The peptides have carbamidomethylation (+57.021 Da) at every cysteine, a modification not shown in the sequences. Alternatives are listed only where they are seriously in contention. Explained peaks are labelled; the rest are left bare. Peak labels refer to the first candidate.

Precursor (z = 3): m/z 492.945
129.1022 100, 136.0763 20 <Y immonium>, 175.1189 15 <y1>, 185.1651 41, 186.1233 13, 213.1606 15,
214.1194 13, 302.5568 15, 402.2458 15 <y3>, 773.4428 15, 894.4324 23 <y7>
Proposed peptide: KNVLKYDDVLNR - high
Mods: none
Observed mass: 1475.813 Da
Order taken from the database: K1-K5, Y6-V9, L10-N11

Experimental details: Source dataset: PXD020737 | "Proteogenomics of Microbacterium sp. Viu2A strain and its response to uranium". Organism of origin: Microbacterium sp. Shotgun proteomics of the bacterium Microbacterium sp. Viu2A exposed to 10 µM uranyl nitrate versus an unexposed control. Cells were sampled 30 min, 4 h and 24 h after exposure, and proteins were identified against a database derived from the strain's complete genome. Conditions of this sample: strain: Viu2A. Proteins were cut into peptides with trypsin. Spectra from Q Exactive HF.